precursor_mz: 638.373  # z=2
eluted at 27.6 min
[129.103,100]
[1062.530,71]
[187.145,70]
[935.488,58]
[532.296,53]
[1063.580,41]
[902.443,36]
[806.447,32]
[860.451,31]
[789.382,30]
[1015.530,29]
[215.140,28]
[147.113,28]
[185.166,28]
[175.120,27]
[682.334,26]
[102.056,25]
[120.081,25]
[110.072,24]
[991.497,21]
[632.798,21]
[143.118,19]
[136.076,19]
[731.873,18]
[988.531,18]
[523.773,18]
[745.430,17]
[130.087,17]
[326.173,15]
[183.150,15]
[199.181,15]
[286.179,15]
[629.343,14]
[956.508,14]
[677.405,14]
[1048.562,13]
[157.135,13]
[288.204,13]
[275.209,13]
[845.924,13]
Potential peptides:
1. LVKEEIELFR (prob. 99%)
Elemental formula: C59H98N14O17 | Intensity explained: 28% | Cleavages seen: 5 of 9 | Taxon: Nitratidesulfovibrio vulgaris | Neutral mass: 1274.731 Da
Identified fragments:
[129.103,100] (?)
[1062.530,71] (?)
[187.145,70] (?)
[935.488,58] (y7)
[532.296,53] (y8++)
[1063.580,41] (y8)
[902.443,36] (?)
[806.447,32] (y6)
[860.451,31] (?)
[789.382,30] (?)
[1015.530,29] (?)
[215.140,28] (?)
[147.113,28] (?)
[185.166,28] (a2)
[175.120,27] (y1)
[682.334,26] (?)
[102.056,25] (imm. E)
[120.081,25] (imm. F)
[110.072,24] (?)
[991.497,21] (?)
[632.798,21] (?)
[143.118,19] (?)
[136.076,19] (?)
[731.873,18] (?)
[988.531,18] (?)
[523.773,18] (?)
[745.430,17] (?)
[130.087,17] (?)
[326.173,15] (?)
[183.150,15] (?)
[199.181,15] (?)
[286.179,15] (?)
[629.343,14] (?)
[956.508,14] (?)
[677.405,14] (y5)
[1048.562,13] (?)
[157.135,13] (?)
[288.204,13] (?)
[275.209,13] (?)
[845.924,13] (?)

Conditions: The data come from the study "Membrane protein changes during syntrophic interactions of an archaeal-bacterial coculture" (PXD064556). Species listed for the study: Nitratidesulfovibrio vulgaris str. Hildenborough and Methanococcus maripaludis S2. Sample details: material: whole cells; medium: CCMA medium, anaerobic, 37 °C; time: stationary phase. For digestion, trypsin was used. Acquired on Orbitrap Exploris 480 with HCD.